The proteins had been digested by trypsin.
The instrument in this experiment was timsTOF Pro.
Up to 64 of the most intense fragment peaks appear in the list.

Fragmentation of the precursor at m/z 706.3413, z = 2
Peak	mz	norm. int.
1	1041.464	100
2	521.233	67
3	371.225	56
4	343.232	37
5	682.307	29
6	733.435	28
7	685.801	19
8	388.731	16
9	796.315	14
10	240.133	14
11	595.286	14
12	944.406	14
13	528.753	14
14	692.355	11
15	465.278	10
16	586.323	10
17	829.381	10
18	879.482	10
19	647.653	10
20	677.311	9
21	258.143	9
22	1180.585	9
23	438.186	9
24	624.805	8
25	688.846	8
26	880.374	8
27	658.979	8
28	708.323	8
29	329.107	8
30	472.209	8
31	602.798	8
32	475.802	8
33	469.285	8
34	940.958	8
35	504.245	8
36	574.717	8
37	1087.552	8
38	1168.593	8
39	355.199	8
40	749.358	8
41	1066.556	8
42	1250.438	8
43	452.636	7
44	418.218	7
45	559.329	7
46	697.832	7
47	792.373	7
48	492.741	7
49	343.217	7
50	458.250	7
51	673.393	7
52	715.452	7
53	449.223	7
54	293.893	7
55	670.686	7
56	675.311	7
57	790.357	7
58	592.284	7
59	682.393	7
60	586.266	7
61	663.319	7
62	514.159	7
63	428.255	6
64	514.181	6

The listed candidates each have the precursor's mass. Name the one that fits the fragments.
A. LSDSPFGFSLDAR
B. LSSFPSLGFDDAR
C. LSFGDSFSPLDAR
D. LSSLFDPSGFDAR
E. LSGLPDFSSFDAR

It's E: LSGLPDFSSFDAR.

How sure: 0.99
Identified fragments: 1041.464 (y9) | 521.233 (y9²⁺) | 371.225 (b4) | 343.232 (a4) | 682.307 (y6) | 240.133 (b3-H2O) | 595.286 (y5) | 944.406 (y8) | 829.381 (y7) | 258.143 (b3) | 355.199 (internal SGLP) | 697.832 (prec-NH3²⁺)